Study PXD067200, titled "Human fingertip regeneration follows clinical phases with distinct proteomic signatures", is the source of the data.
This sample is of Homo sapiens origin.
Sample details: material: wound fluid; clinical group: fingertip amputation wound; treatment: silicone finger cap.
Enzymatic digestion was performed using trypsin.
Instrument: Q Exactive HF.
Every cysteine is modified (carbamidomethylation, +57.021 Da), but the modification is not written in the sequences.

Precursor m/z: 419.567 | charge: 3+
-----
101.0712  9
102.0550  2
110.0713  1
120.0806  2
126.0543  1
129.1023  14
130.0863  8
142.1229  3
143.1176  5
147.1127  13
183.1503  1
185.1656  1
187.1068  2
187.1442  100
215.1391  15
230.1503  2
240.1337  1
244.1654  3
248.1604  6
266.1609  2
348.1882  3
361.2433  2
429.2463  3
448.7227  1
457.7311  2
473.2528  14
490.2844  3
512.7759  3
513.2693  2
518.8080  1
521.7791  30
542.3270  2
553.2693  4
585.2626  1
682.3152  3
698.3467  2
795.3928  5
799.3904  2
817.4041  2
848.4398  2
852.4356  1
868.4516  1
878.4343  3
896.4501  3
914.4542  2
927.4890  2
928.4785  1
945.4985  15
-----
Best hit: TLPPSRDELTK
ID confidence: near certain
Mods: none
Chemical formula: C54H93N15O19
Calculated monoisotopic mass: 1255.6772 Da
Bonds covered: 7 of 10
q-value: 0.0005
Interpreted peaks: 102.0550 E immonium | 129.1023 y_1-H2O | 130.0863 y_1-NH3 | 147.1127 y_1 | 187.1442 a_2 | 215.1391 b_2 | 230.1503 y_2-H2O | 248.1604 y_2 | 348.1882 y_9(3+) | 361.2433 y_3 | 448.7227 b_8(2+) | 473.2528 y_8(2+) | 490.2844 y_4 | 512.7759 y_9-H2O(2+) | 513.2693 y_9-NH3(2+) | 521.7791 y_9(2+) | 553.2693 int(PPSRD) | 585.2626 int(PSRDE) | 682.3152 int(PPSRDE) | 698.3467 int(PSRDEL) | 848.4398 y_7 | 868.4516 a_8 | 878.4343 b_8-H2O | 896.4501 b_8 | 927.4890 y_8-H2O | 928.4785 y_8-NH3 | 945.4985 y_8